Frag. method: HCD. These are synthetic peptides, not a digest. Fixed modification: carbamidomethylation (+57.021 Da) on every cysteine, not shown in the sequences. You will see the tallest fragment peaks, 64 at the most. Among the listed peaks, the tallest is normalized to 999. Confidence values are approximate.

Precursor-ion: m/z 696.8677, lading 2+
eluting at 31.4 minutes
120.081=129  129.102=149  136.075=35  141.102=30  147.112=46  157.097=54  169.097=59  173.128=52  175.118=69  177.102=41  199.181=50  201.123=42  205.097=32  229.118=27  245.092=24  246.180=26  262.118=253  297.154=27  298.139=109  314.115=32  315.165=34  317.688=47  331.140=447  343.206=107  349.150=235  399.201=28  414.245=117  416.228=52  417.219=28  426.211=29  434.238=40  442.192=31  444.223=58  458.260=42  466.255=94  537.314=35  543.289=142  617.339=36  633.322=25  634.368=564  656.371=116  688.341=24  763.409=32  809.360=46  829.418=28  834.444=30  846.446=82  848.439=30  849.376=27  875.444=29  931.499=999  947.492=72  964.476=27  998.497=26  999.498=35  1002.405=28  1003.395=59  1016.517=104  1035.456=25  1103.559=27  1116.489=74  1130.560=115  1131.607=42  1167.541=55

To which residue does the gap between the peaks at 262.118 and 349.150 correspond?
Taking the difference yields 87.032, in agreement with serine (S), residue mass 87.032.

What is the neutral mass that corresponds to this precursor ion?
1391.721 Da, the result of (m/z minus 1.00728) times 2.

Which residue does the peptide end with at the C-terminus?
Arginine, R.

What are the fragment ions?
175.118	y1 +R
343.206	y3 +AP
537.314	y5 +PP
634.368	y6 +P
317.688	y6(2+)
763.409	y7 +E
834.444	y8 +A
931.499	y9 +P
466.255	y9(2+)
1131.607	y11 +SI
262.118	b2 +FN
349.150	b3 +S
617.339	y6-NH3
245.092	b2-NH3
331.140	b3-H2O
444.223	b4-H2O
1103.559	b11-H2O
141.102	internal PA-CO
169.097	internal PA
173.128	internal SI-CO
201.123	internal SI
297.154	internal NSI-H2O
298.139	internal PAE
315.165	internal NSI
120.081	imm. F

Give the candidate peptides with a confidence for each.
FNSIPAEPPPAPR
Estimated probability: 0.99
Close rivals: none found